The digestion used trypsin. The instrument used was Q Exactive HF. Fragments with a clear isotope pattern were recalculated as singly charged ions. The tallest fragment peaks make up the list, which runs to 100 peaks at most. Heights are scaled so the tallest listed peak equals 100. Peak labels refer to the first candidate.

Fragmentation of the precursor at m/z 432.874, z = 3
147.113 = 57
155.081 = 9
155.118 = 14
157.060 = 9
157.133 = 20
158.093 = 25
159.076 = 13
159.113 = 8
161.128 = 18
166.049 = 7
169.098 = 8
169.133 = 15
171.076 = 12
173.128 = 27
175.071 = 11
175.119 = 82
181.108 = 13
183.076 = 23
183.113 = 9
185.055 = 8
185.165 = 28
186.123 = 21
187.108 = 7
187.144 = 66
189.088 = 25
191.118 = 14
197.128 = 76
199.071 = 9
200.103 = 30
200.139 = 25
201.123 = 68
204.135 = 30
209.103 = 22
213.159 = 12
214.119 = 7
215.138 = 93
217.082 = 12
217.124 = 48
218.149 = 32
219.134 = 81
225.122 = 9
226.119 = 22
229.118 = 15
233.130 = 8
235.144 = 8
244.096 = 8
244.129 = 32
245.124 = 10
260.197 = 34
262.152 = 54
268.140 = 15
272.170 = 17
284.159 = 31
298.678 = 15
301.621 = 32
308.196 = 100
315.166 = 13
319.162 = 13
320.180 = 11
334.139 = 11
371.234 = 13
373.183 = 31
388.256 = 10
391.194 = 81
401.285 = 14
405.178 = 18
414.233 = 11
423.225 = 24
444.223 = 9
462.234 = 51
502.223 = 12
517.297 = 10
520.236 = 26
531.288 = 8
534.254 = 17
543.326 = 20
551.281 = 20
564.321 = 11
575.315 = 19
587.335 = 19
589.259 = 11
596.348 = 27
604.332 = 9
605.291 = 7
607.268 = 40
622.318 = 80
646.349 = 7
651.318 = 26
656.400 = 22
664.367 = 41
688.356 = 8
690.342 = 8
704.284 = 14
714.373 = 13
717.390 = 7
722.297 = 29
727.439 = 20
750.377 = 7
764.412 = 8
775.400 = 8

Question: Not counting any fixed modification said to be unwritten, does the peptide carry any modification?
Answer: No, nothing to report.

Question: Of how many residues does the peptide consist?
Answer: It has 11 residues.

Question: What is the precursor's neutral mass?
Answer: The calculation (m/z − 1.00728) × 3 returns 1295.600 Da.

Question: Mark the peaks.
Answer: y1-NH3 at 158.093; y1 at 175.119; b2-H2O at 226.119; b2 at 244.129; y2-NH3 at 245.124; y2 at 262.152; int DFA at 334.139; b3-H2O at 373.183; b3 at 391.194; b4-H2O at 444.223; b4 at 462.234; y4-H2O at 502.223; y4 at 520.236; b5 at 575.315; y5-H2O at 589.259; y5 at 607.268; b6 at 690.342; y6-H2O at 704.284; y6 at 722.297

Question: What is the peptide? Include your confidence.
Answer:
#1 KDFALDSEESR - confident, 99%

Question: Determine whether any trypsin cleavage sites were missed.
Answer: Number missed: 1, directly after K1.